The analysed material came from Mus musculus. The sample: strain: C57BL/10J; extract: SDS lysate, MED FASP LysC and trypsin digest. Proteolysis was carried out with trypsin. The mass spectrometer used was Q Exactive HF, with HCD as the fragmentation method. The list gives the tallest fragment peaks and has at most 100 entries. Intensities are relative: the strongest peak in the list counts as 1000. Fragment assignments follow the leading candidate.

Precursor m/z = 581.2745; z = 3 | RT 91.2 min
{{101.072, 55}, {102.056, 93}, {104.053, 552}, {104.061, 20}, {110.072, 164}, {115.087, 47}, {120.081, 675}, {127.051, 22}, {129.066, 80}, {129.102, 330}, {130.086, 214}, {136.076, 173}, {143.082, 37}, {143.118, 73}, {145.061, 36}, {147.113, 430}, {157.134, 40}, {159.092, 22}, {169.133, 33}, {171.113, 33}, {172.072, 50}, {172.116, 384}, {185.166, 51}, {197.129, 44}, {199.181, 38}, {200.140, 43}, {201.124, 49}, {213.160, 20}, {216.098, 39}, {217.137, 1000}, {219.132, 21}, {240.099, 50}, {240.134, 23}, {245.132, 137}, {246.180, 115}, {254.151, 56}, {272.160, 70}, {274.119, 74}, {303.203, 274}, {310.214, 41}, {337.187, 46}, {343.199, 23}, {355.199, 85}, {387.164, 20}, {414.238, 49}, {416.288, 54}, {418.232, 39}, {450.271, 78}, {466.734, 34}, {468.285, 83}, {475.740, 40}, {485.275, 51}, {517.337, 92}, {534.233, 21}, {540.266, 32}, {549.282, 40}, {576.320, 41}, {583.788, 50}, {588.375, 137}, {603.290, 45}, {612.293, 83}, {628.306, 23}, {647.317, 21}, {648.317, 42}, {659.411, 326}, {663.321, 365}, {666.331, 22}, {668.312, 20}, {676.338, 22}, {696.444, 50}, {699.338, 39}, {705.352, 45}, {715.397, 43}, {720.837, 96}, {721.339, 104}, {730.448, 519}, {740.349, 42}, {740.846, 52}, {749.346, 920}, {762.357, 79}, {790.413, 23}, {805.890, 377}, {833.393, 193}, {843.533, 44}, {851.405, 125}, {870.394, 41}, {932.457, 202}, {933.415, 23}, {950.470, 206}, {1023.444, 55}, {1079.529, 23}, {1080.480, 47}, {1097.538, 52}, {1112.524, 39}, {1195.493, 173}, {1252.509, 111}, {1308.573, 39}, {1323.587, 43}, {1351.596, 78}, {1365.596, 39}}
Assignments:
147.113 → y1 +K
246.180 → y2 +V
303.203 → y3 +G
418.232 → y4 +D
668.312 → y6 +CF
870.394 → y8 +AM
1112.524 → y10 +LE
663.321 → y12²⁺ +GR
720.837 → y13²⁺ +N(deam)
749.346 → y14²⁺ +G
805.890 → y15²⁺ +L
245.132 → b2 +ML
129.102 → y1-H2O
130.086 → y1-NH3
740.349 → y14-H2O²⁺
740.846 → y14-NH3²⁺
612.293 → b6-H2O
217.137 → a2
143.118 → internal LG-CO
171.113 → internal LG
102.056 → Imm-E
104.053 → Imm-M
120.081 → Imm-F
721.339 → y13²⁺ M+1
Likeliest peptide: MLGN(deam)GRLEAMCFDGVK
Assignment confidence: near certain
Other contenders: none
PTMs: deamidation on N4
Chemical formula: C73H120N20O23S3
Monoisotopic mass: 1740.7997 Da
Precursor mass error: +1.1 ppm
Matched intensity: 53%
Source protein: Eukaryotic translation initiation factor 1A, X-chromosomal (Eif1ax, Q8BMJ3)
Position in protein: 41-56
Taxon: Mus musculus
Residues whose order the peaks leave open: G5-R6, L7-E8, A9-M10, C11-F12